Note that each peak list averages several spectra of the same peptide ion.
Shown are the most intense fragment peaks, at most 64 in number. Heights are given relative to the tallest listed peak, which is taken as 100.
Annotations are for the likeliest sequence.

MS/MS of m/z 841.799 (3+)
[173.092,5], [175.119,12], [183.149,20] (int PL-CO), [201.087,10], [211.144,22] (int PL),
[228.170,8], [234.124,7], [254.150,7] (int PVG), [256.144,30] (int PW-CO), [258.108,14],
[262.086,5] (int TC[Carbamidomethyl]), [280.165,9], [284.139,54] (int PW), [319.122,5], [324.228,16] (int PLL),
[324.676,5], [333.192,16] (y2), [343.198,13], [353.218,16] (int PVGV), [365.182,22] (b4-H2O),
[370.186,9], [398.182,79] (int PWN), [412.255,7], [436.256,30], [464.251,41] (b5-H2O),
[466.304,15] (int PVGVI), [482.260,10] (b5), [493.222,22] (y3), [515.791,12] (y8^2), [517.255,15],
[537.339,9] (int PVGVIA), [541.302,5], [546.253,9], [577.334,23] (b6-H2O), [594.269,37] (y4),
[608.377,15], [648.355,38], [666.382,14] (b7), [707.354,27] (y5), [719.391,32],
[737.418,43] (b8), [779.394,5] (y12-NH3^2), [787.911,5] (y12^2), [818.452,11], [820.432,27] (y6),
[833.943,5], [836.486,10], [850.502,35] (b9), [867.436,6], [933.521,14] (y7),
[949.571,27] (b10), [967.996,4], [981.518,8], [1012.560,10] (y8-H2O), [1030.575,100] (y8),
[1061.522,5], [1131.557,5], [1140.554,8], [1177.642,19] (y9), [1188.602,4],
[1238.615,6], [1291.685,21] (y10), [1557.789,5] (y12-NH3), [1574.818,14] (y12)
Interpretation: EPVGVIAAIVPWNFPLLLTC[Carbamidomethyl]WK [99%]
Chemical formula: C123H187N27O28S
Calculated monoisotopic mass: 2522.3760 Da
Intensity explained: 72%
Residues whose order the peaks leave open: E1-V5, I6-A7, P11-W12, W21-K22

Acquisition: Biological source: Escherichia coli. Peptides were fragmented with HCD.